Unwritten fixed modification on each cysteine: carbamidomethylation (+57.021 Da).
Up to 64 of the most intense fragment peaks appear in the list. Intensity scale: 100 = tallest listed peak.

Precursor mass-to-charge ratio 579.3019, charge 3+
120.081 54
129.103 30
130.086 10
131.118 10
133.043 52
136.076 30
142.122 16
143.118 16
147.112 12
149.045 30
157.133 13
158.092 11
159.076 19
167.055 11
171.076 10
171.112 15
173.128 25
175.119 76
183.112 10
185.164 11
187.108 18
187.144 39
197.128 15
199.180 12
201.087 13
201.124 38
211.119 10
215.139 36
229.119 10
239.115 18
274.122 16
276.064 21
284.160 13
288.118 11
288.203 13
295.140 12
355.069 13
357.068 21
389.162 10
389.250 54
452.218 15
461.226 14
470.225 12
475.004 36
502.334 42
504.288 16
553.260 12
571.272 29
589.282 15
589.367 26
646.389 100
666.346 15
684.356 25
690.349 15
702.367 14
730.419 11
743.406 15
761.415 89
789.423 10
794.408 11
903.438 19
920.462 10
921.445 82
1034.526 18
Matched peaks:
175.119,y1 +R
288.203,y2 +L
389.250,y3 +T
502.334,y4 +I
589.367,y5 +S
646.389,y6 +G
761.415,y7 +D
921.445,y8 +C
461.226,y8^2
1034.526,y9 +L
215.139,b2 +LT
589.282,b6
702.367,b7 +L
158.092,y1-NH3
743.406,y7-H2O
903.438,y8-H2O
452.218,y8-H2O^2
197.128,b2-H2O
284.160,b3-H2O
571.272,b6-H2O
684.356,b7-H2O
187.144,a2
159.076,int(SA)
173.128,int(SL-CO)
183.112,int(SL-H2O)
201.087,int(AE)
201.124,int(SL)
274.122,int(LC)
276.064,int(CD)
288.118,int(SAE)
133.043,Imm-C(cam)
Sequence: LTSAESLLCDGSITLR
Match probability: 99%
Competing matches: none
Modifications: only the fixed ones; Chemical formula: C72H126N20O27S; Calculated mass: 1734.8822 Da; Error: +1.0 ppm; Matched intensity: 64%; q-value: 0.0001

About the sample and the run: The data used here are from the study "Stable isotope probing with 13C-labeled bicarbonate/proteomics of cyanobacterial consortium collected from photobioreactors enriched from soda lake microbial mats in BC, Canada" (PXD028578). Digestion of the proteins employed trypsin. Note that the data were acquired on Q Exactive with HCD fragmentation.